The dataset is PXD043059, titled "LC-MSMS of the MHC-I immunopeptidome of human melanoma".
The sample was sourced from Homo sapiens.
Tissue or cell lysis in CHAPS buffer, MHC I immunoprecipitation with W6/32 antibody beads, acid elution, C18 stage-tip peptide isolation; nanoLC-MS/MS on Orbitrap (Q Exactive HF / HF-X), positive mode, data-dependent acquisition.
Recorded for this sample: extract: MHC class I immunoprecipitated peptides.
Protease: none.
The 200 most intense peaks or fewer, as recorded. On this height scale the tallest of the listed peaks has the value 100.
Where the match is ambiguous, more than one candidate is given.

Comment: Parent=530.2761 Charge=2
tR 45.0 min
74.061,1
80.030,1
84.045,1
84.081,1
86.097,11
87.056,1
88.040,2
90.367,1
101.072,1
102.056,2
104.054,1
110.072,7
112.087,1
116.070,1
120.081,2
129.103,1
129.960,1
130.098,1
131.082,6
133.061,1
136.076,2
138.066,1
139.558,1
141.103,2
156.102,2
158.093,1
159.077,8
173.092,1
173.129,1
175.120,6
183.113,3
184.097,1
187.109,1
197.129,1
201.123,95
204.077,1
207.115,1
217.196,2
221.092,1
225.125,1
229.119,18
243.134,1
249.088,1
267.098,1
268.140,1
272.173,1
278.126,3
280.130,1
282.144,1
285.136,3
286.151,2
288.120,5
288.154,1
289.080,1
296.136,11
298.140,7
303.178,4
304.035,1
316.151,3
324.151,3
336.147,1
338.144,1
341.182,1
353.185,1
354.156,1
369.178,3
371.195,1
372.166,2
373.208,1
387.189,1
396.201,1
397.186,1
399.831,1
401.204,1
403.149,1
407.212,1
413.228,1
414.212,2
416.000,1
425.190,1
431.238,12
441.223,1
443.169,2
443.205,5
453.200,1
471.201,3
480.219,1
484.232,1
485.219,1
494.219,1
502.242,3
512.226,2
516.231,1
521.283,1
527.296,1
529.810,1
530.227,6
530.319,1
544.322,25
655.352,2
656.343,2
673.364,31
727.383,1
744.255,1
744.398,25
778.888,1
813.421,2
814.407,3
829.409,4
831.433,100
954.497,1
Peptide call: DISAEIQQR, probability 99%
Modifications: none
Chemical formula: C43H74N14O17
Share of listed intensity explained: 80%
Bond coverage: 7 of 8
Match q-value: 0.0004
From protein: Protein PML (PML, P29590)
Location: 228-236
Organism: Homo sapiens
Precursor neutral mass: 1058.538 Da
Peak identities: [(175.120, "y1 +R"), (303.178, "y2 +Q"), (431.238, "y3 +Q"), (544.322, "y4 +I"), (673.364, "y5 +E"), (744.398, "y6 +A"), (831.433, "y7 +S"), (229.119, "b2 +DI"), (316.151, "b3 +S"), (387.189, "b4 +A"), (516.231, "b5 +E"), (158.093, "y1-NH3"), (286.151, "y2-NH3"), (413.228, "y3-H2O"), (414.212, "y3-NH3"), (527.296, "y4-NH3"), (655.352, "y5-H2O"), (656.343, "y5-NH3"), (813.421, "y7-H2O"), (814.407, "y7-NH3"), (407.212, "y7-H2O++"), (298.140, "b3-H2O"), (369.178, "b4-H2O"), (88.040, "a1"), (201.123, "a2"), (288.154, "a3"), (131.082, "int. SA-CO"), (159.077, "int. SA"), (225.125, "int. EI-H2O"), (243.134, "int. EI"), (288.120, "int. SAE"), (353.185, "int. EIQ-H2O"), (371.195, "int. EIQ"), (401.204, "int. ISAE"), (84.045, "imm. E-H2O"), (86.097, "imm. L/I"), (101.072, "imm. Q"), (102.056, "imm. E"), (112.087, "imm. R-NH3")]